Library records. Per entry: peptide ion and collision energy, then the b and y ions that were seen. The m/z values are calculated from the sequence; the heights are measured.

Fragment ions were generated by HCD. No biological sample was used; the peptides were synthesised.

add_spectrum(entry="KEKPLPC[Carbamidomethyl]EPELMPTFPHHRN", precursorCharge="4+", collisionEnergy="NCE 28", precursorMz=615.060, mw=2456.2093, x=[133.061, 258.145, 282.143, 289.162, 330.670, 347.218, 386.240, 404.204, 426.221, 427.234, 491.755, 492.579, 503.254, 540.281, 550.946, 563.280, 568.775, 596.377, 604.803, 621.287, 625.317, 660.332, 661.345, 689.838, 726.865, 738.364, 777.045, 802.886, 807.401, 825.915, 982.503, 1005.501], I=[45, 3, 4, 5, 21, 8, 5, 7, 13, 15, 48, 66, 49, 6, 3, 4, 15, 22, 14, 23, 17, 37, 24, 11, 17, 100, 6, 10, 10, 6, 19, 31], ion=["y1", "b2", "y4++", "y2", "y5++", "b6++", "b3", "y6++", "y3", "b7++", "b8++", "y12+++", "y8++", "b9++", "b14+++", "y4", "y9++", "b5", "b10++", "y15+++", "y10++", "y5", "b11++", "y11++", "b12++", "y12++", "y19+++", "y13++", "y6", "b14++", "b8", "y8"])

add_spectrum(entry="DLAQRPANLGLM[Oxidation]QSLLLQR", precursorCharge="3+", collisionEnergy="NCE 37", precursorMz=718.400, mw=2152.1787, x=[175.119, 229.118, 300.155, 303.178, 416.262, 428.214, 433.728, 490.270, 518.780, 529.346, 575.322, 584.315, 642.430, 681.368, 701.398, 729.462, 752.405, 857.520, 863.493, 866.448, 963.041, 979.532, 1004.556, 1036.553, 1117.640, 1149.637, 1174.661, 1296.673], I=[74, 53, 17, 43, 62, 2, 10, 10, 22, 70, 5, 38, 61, 4, 4, 100, 17, 88, 5, 57, 6, 15, 22, 93, 5, 28, 7, 9], ion=["y1", "b2", "b3", "y2", "y3", "b4", "b8++", "b9++", "b10++", "y4", "b11++", "b5", "y5", "b6", "y12++", "y6", "b7", "y7", "y15++", "b8", "y17++", "b9", "y8", "b10", "y9", "b11", "y10", "b12"])

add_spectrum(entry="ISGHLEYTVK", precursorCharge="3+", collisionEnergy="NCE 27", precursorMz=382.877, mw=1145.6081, x=[147.113, 201.123, 246.181, 347.229, 395.204, 445.243, 473.753, 510.292, 517.269, 639.335, 752.419], I=[14, 3, 3, 1, 5, 31, 13, 5, 100, 7, 14], ion=["y1", "b2", "y2", "y3", "b4", "y7++", "y8++", "y4", "y9++", "y5", "y6"])

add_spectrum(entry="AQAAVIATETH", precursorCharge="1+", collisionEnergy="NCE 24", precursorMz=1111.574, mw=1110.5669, x=[156.077, 257.124, 271.140, 342.177, 386.167, 441.246, 487.215, 554.330, 558.252, 625.367, 671.336, 726.414, 770.404, 841.441, 855.457, 912.479, 956.505], I=[6, 9, 6, 15, 10, 37, 64, 31, 100, 34, 63, 34, 19, 14, 42, 21, 69], ion=["y1", "y2", "b3", "b4", "y3", "b5", "y4", "b6", "y5", "b7", "y6", "b8", "y7", "y8", "b9", "y9", "b10"])

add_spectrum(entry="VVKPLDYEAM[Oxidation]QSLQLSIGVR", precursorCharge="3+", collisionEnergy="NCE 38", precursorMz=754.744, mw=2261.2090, x=[175.119, 199.144, 331.209, 444.293, 531.325, 644.409, 652.403, 772.468, 885.552, 972.584, 1015.546, 1100.642], I=[83, 11, 41, 32, 86, 92, 9, 100, 67, 64, 9, 31], ion=["y1", "b2", "y3", "y4", "y5", "y6", "b6", "y7", "y8", "y9", "b9", "y10"])

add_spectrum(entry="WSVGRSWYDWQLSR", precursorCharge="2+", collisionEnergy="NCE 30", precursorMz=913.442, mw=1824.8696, x=[175.119, 262.151, 274.119, 375.235, 503.294, 586.310, 673.342, 689.373, 726.328, 776.886, 804.400, 967.463, 1022.484, 1137.511, 1153.542, 1240.575, 1323.591, 1451.649, 1564.733, 1651.765], I=[14, 2, 5, 2, 2, 6, 2, 100, 5, 2, 5, 5, 2, 86, 6, 12, 3, 5, 2, 2], ion=["y1", "y2", "b2", "y3", "y4", "b5", "b6", "y5", "b11++", "y12++", "y6", "y7", "b8", "b9", "y8", "y9", "b10", "b11", "b12", "b13"])

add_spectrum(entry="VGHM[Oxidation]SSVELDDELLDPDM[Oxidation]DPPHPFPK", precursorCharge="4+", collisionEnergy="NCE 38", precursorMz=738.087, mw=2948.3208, x=[147.113, 157.097, 244.166, 294.156, 391.234, 410.229, 422.187, 441.191, 488.287, 528.224, 536.242, 541.260, 593.756, 598.774, 615.255, 625.346, 647.300, 658.277, 704.814, 714.324, 722.398, 761.356, 819.451, 843.367, 934.478, 956.451, 1071.478, 1081.514, 1186.505, 1196.541, 1293.593, 1315.547], I=[18, 2, 62, 13, 9, 11, 8, 11, 32, 5, 2, 4, 7, 4, 11, 8, 29, 3, 4, 21, 10, 4, 100, 31, 8, 6, 4, 5, 4, 5, 7, 7], ion=["y1", "b2", "y2", "b3", "y3", "y7++", "b8++", "b4", "y4", "b5", "b10++", "y9++", "b11++", "y10++", "b6", "y5", "y11++", "b12++", "y12++", "b7", "y6", "y13++", "y7", "b8", "y8", "b9", "b10", "y9", "b11", "y10", "y11", "b12"])

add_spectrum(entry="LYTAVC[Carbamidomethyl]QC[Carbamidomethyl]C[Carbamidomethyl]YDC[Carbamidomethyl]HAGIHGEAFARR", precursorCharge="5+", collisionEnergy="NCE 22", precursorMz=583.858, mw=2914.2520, x=[175.119, 277.155, 315.167, 378.202, 403.717, 449.239, 472.246, 494.577, 532.920, 557.299, 587.274, 640.618, 693.961, 708.339, 736.648, 741.363, 789.991, 823.014], I=[5, 45, 7, 18, 5, 17, 5, 18, 24, 7, 72, 100, 88, 12, 19, 11, 34, 13], ion=["y1", "b2", "y8+++", "b3", "y7++", "b4", "y8++", "y13+++", "y14+++", "y10++", "y15+++", "y16+++", "y17+++", "b6", "y18+++", "y13++", "y19+++", "y20+++"])